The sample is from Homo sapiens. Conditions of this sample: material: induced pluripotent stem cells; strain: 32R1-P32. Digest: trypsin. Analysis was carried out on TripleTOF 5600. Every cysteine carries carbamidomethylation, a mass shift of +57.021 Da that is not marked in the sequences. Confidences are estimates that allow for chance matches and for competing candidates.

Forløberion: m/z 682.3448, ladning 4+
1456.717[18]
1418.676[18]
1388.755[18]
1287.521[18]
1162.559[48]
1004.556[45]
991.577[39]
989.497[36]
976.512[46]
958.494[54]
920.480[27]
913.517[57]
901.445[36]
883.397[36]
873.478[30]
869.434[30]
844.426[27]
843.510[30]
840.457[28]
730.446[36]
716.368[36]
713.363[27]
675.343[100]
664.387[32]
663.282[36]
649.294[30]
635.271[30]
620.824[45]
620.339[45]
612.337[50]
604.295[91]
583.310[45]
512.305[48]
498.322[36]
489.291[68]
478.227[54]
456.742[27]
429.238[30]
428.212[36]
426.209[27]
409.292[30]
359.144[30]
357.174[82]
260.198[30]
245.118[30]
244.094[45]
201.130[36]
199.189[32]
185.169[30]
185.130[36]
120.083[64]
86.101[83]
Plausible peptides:
1. DQIAYSDTSPFLILSEASLADLNSR, probability 90%
Calculated monoisotopic mass: 2725.3447 Da; Backbone bonds with an ion: 8 of 24; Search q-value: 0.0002; From protein: Mitochondrial amidoxime-reducing component 1 (MTARC1, Q5VT66); Position in protein: 203-227; Species: Homo sapiens; Order not shown by the fragments: D1-Q2, Y5-S9, P10-L12, S15-L19, D21-R25
Fragment matches: 675.343 y6; 604.295 y5; 357.174 b3; 120.083 Imm-F; 958.494 y18-H2O^2+; 1162.559 y11; 244.094 b2; 428.212 b4; 873.478 y16^2+; 1388.755 y13